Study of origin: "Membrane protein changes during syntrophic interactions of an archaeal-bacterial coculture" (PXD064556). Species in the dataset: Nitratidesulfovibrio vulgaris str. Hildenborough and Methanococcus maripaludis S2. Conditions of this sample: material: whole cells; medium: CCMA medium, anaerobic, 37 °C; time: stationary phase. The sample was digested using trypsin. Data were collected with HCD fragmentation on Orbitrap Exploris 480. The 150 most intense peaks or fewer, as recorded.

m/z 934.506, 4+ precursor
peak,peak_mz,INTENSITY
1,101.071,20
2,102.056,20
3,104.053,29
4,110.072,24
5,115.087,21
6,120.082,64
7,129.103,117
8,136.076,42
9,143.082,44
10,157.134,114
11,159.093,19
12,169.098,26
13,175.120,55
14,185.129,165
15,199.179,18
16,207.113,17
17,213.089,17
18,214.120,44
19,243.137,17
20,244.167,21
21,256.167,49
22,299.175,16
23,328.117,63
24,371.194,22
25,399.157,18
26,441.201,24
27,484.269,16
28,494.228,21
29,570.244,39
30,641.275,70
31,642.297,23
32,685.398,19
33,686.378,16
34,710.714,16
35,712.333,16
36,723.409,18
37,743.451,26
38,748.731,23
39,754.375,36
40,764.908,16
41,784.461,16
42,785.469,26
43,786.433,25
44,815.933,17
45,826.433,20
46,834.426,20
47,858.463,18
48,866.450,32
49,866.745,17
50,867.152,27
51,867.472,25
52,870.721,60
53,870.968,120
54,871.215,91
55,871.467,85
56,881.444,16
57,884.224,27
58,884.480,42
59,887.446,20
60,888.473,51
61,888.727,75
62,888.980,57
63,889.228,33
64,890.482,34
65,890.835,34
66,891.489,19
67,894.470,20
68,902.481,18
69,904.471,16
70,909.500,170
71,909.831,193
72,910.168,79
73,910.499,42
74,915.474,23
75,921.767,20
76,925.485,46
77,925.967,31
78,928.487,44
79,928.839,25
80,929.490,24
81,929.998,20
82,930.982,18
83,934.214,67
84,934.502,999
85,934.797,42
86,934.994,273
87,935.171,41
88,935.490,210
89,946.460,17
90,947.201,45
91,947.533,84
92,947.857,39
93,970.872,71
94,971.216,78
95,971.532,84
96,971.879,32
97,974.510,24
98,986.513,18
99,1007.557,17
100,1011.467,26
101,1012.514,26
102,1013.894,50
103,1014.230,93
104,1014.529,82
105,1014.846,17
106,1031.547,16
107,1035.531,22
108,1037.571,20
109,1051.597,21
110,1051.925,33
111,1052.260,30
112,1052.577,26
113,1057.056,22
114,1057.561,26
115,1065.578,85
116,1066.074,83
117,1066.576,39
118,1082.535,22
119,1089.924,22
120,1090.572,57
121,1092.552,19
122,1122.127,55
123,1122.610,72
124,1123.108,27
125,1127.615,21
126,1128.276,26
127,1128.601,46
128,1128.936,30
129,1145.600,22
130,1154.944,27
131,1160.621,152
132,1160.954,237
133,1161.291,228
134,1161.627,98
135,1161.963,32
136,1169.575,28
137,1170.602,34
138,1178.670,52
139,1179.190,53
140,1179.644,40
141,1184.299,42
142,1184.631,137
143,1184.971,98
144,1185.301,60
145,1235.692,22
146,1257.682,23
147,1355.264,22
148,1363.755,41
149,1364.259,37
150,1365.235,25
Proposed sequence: AIAPDDLEAIGAEIILGNTYHLYLRPGDELVARR (prob. 90%)
Modifications: none; Formula: C167H268N46O51; Calculated mass: 3733.9792 Da; Cleavages seen: 15 of 33
What each peak is:
175.120: y1
743.451: y6
1065.578: y18^2
710.714: y18^3
1122.127: y19^2
1178.670: y20^2
890.482: y23^3
1363.755: y24^2
909.500: y24^3
947.201: y25^3
970.872: y26^3
1013.894: y27^3
1051.597: y28^3
1089.924: y29^3
1128.276: y30^3
1160.621: y31^3
870.721: y31^4
1184.299: y32^3
888.473: y32^4
185.129: b2
256.167: b3
971.532: y16-NH3^2
1057.056: y18-NH3^2
157.134: a2
934.502: precursor^4
328.117: int PDD
371.194: int EAIG
441.201: int PDDL
570.244: int PDDLE
102.056: E immonium
110.072: H immonium
136.076: Y immonium
870.968: y31^4 iso1
871.215: y31^4 iso2
871.467: y31^4 iso3
888.727: y32^4 iso1
888.980: y32^4 iso2
889.228: y32^4 iso3
909.831: y24^3 iso1
910.168: y24^3 iso2
910.499: y24^3 iso3
947.533: y25^3 iso1
971.216: y26^3 iso1
1014.230: y27^3 iso1
1051.925: y28^3 iso1
1052.260: y28^3 iso2
1057.561: y18-NH3^2 iso1
1066.074: y18^2 iso1
1066.576: y18^2 iso2
1128.601: y30^3 iso1
1128.936: y30^3 iso2
1160.954: y31^3 iso1
1161.291: y31^3 iso2
1161.627: y31^3 iso3
1184.631: y32^3 iso1
1184.971: y32^3 iso2
1185.301: y32^3 iso3
1364.259: y24^2 iso1